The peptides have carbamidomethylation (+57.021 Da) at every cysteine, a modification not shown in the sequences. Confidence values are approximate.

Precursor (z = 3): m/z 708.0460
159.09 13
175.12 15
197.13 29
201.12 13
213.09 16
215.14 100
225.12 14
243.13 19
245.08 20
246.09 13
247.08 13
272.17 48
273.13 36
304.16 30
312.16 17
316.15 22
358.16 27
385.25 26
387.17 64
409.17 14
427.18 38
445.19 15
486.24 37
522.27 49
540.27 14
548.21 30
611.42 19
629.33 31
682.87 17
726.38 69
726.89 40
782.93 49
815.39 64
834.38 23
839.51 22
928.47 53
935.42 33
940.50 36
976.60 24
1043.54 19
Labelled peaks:
  175.12 y1
  272.17 y2
  385.25 y3
  611.42 y5
  976.60 y8
  682.87 y11++
  726.38 y12++
  782.93 y13++
  940.50 y16++
  243.13 b2
  445.19 b4
  225.12 b2-H2O
  312.16 b3-H2O
  427.18 b4-H2O
  540.27 b5-H2O
  215.14 a2
  201.12 int. IS
  316.15 int. ISD
Peptide call: EISDLLSMEQHIDLIIPR 99%
Calculated mass: 2121.1140 Da; Mass error: +1.0 ppm; Share of listed intensity explained: 45%; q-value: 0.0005; Source protein: Uncharacterized protein (PSYICH_LOCUS665, A0A9P0CKB1); Taxon: Psylliodes chrysocephalus; Measured neutral mass: 2121.116 Da; Termini: one end was not made by the enzyme; Order taken from the database: E1-I2, S3-D4, M8-Q10, H11-D13

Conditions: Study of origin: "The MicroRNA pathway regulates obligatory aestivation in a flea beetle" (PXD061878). Organism(s): Psylliodes chrysocephalus. Sample conditions: material: whole body, adult females (pool of 4). Proteolysis was carried out with trypsin. Setup: Q Exactive, HCD.